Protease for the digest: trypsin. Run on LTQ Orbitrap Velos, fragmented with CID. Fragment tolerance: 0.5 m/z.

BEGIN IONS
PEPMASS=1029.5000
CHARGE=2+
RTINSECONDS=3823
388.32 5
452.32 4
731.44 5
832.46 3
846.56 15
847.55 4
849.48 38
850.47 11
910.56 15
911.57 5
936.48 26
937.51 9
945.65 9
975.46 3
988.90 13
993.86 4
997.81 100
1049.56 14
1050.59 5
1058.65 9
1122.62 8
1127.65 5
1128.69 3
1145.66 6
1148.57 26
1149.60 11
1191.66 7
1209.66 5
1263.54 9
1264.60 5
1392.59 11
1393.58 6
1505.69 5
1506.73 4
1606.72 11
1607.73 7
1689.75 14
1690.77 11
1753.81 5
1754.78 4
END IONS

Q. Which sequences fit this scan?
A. (itraq8)-M(ox)TIEDVLSPGTC(cam)VC(cam)R (0.99)

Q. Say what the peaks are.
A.
  849.48 y7
  1148.57 y10
  936.48 y8
  910.56 b5
  1049.56 y9
  1392.59 y12
  1606.72 y14
  850.47 y7 iso1
  1149.60 y10 iso1
  937.51 y8 iso1
  1263.54 y11
  1122.62 b7
  1607.73 y14 iso1
  1191.66 b8-H2O
  1393.58 y12 iso1
  1264.60 y11 iso1
  1505.69 y13
  1209.66 b8
  1050.59 y9 iso1
  911.57 b5 iso1
  452.32 b1
  1506.73 y13 iso1
  832.46 y7-NH3

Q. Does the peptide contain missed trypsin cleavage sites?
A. It has none.

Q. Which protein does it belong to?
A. G-patch domain and KOW motifs-containing protein (Gpkow, G3V8Z3, Rattus norvegicus), residues 392 to 406 (not unique: other genes encoding it, 1).

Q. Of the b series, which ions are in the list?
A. b1, b5, b7 and b8.